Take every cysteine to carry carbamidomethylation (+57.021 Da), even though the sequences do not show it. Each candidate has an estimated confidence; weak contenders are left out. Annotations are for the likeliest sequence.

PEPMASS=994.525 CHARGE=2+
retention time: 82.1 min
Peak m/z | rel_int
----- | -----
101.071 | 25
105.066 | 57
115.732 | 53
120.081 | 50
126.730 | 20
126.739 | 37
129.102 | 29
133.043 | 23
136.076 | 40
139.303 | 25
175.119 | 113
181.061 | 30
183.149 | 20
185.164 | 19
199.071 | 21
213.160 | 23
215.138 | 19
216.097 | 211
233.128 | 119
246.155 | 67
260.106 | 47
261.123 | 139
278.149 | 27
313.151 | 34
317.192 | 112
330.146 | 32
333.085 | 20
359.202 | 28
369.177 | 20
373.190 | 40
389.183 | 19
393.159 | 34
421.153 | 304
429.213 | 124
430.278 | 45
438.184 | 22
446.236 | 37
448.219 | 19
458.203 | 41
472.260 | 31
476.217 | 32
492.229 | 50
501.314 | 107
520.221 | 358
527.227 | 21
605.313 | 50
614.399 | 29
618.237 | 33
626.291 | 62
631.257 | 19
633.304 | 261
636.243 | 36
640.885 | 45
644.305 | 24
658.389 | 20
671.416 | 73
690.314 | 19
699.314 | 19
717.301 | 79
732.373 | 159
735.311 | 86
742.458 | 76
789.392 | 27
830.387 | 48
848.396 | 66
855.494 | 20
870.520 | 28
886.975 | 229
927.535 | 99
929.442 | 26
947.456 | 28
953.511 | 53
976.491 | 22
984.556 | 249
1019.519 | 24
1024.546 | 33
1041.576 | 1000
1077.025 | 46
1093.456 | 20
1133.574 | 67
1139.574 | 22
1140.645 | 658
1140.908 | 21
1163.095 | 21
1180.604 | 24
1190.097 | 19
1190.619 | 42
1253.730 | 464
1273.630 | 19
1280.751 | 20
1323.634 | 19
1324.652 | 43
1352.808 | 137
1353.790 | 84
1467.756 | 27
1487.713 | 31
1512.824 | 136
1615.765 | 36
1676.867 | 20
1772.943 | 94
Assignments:
175.12: y(1) +R
246.16: y(2) +A
317.19: y(3) +A
430.28: y(4) +L
501.31: y(5) +A
614.40: y(6) +I
671.42: y(7) +G
742.46: y(8) +A
870.52: y(9) +Q
927.54: y(10) +G
984.56: y(11) +G
1041.58: y(12) +G
1140.65: y(13) +V
1253.73: y(14) +I
1352.81: y(15) +V
1512.82: y(16) +C
1772.94: y(18) +PY
886.98: y(18) 2+
216.10: b(2) +SQ
313.15: b(3) +P
476.22: b(4) +Y
636.24: b(5) +C
735.31: b(6) +V
848.40: b(7) +I
947.46: b(8) +V
1024.55: y(12)-NH3
199.07: b(2)-NH3
458.20: b(4)-H2O
618.24: b(5)-H2O
717.30: b(6)-H2O
830.39: b(7)-H2O
448.22: a(4)
185.16: int. VI-CO
213.16: int. VI
233.13: int. PY-CO
260.11: int. CV
261.12: int. PY
373.19: int. CVI
389.18: int. QPY
421.15: int. PYC
472.26: int. CVIV
520.22: int. PYCV
633.30: int. PYCVI
732.37: int. PYCVIV
101.07: imm Q
133.04: imm C(cam)
136.08: imm Y
Suggested sequence: SQPYCVIVGGGQAGIALAAR 99%
Chemical formula: C86H142N26O26S
Explained intensity: 78%
Cleavages seen: 18 of 19
Taxon: Marchantia polymorpha
Observed mass: 1987.035 Da

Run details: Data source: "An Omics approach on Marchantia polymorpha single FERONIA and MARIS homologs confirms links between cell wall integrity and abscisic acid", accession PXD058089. Species sampled: Marchantia polymorpha. The sample: run type: fraction series; material: thallus with rhizoids; pooled conditions: Tak-1, Tak-2, Mpfer-1, Mpmri-1; extract: strong cation exchange fractionation; fraction: SCX fraction 6. The protease here was trypsin. The spectra come from Q Exactive Plus, and fragmentation was by HCD.